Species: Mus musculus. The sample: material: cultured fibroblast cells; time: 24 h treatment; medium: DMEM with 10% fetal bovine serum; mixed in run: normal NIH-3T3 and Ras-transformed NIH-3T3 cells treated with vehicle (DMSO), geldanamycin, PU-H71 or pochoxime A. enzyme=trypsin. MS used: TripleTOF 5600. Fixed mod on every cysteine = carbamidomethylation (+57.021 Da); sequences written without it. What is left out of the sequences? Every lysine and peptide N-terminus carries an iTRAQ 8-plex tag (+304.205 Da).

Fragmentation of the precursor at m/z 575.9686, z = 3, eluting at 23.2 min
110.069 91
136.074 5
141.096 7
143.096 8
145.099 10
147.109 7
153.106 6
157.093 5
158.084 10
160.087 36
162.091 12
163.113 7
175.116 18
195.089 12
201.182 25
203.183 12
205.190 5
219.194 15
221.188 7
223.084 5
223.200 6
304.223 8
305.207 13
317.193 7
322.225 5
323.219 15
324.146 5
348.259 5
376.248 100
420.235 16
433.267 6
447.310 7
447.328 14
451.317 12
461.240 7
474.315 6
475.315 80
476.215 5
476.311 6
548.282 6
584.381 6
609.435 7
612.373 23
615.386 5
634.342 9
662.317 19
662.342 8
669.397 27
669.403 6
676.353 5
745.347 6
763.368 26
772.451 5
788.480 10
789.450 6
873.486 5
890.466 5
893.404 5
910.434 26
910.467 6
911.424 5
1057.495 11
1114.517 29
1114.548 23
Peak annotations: [(175.116, "y1+ +R"), (461.240, "y4+ +NAT"), (662.317, "y6+ +SN"), (763.368, "y7+ +T"), (910.434, "y8+ +F"), (1057.495, "y9+ +F"), (1114.517, "y10+ +G"), (376.248, "b1+ +A"), (475.315, "b2+ +V"), (612.373, "b3+ +H"), (669.397, "b4+ +G"), (745.347, "y7-H2O+"), (893.404, "y8-NH3+"), (348.259, "a1+"), (447.328, "a2+"), (584.381, "a3+"), (110.069, "H immonium")]
Peptide matches:
* AVHGFFTSNNATR	very strong, 99%
Modified residues: only the fixed ones | Molecular formula: C69[13C]7H116N23[15N]O22 | Monoisotopic mass: 1724.8901 Da | Bonds covered: 9 of 12 | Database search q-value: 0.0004 | Protein match: 26S proteasome non-ATPase regulatory subunit 3 (Psmd3, P14685) | Position in protein: 112-124 | Organism: Mus musculus | Observed mass: 1724.884 Da | Residues whose order the peaks leave open: S8-N9, N10-T12